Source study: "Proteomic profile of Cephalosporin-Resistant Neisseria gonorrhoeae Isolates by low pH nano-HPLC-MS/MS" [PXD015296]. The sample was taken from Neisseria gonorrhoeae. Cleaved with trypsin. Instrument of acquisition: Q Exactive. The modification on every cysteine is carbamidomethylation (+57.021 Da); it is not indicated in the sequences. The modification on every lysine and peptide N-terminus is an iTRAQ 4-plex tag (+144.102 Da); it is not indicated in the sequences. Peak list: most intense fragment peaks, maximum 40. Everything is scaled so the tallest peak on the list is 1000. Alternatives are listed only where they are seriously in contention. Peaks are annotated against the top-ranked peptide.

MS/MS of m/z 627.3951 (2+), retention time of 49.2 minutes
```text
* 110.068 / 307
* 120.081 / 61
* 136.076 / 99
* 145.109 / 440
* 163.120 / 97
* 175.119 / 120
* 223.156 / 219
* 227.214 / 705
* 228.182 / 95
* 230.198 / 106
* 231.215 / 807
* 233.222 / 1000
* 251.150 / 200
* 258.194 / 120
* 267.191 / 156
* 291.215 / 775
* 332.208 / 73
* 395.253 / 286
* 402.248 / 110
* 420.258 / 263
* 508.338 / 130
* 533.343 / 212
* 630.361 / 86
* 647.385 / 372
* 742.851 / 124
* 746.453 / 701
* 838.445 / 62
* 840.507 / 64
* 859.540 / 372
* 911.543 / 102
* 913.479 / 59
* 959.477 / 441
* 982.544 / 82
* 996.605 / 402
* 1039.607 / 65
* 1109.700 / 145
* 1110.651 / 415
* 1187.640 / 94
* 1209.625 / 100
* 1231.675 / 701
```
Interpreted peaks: 291.215 y_1 +K; 420.258 y_2 +E; 533.343 y_3 +L; 647.385 y_4 +N; 746.453 y_5 +V; 859.540 y_6 +I; 996.605 y_7 +H; 258.194 b_1 +I; 395.253 b_2 +H; 508.338 b_3 +I; 402.248 y_2-H2O; 630.361 y_4-NH3; 230.198 a_1; 145.109 whole tag
Likeliest peptide: IHIVNLEK
Reliability: 99%
Calculated mass: 1252.7747 Da; Share of listed intensity explained: 41%; Cleavages seen: 7 of 7; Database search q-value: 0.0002; Protein: Small ribosomal subunit protein uS2 (rpsB, Q5F5F3); Observed mass: 1252.776 Da; Stretches of unproven order: none